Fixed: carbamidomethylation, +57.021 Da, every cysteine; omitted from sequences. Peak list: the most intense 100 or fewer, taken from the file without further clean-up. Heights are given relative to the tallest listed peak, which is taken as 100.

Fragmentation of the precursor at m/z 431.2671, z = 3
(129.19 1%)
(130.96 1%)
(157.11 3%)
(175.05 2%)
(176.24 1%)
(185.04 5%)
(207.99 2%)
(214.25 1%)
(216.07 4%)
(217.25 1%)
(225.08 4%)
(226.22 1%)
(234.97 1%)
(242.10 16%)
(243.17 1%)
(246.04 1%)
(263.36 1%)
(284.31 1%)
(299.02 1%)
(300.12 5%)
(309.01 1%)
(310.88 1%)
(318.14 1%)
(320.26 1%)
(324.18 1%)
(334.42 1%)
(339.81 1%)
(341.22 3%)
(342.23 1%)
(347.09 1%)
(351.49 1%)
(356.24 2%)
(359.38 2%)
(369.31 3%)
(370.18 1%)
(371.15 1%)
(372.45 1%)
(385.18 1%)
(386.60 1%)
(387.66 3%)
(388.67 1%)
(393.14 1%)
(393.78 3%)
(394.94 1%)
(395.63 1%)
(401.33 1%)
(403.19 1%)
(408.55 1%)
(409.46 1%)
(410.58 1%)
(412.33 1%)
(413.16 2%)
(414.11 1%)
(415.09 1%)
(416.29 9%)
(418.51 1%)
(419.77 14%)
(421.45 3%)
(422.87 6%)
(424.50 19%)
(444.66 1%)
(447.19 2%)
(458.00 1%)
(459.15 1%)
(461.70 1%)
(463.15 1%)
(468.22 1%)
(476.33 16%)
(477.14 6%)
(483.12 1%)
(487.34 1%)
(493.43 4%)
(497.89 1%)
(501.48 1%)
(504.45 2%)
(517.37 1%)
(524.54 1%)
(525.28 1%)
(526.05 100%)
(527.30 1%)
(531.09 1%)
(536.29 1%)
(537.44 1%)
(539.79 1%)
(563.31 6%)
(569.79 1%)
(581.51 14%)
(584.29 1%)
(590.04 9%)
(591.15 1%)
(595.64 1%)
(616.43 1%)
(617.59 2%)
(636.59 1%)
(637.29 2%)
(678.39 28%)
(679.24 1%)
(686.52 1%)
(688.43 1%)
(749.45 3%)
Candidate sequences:
1. LQVVDRPLPVR, fairly confident
PTMs: none; Elemental formula: C58H102N18O15; Calculated mass: 1290.7772 Da; Cleavages seen: 5 of 10; Precursor neutral mass: 1290.779 Da
Fragment assignments: 157.11 y1-H2O, 225.08 b2-NH3, 242.10 b2, 341.22 b3, 369.31 y6 2+, 393.78 y10 3+, 476.33 y8 2+, 526.05 y9 2+, 581.51 y5, 590.04 y10 2+

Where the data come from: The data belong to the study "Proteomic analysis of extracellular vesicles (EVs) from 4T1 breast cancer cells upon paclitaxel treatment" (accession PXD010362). The material is from Mus musculus. Experimental condition: strain: 4T1; material: extracellular vesicles; treatment: vehicle (cremophor); time: 72 h; medium: EV-depleted medium with 5% FBS. Which instrument? LTQ Orbitrap Elite. Expect fragment mass errors of up to 0.5 m/z.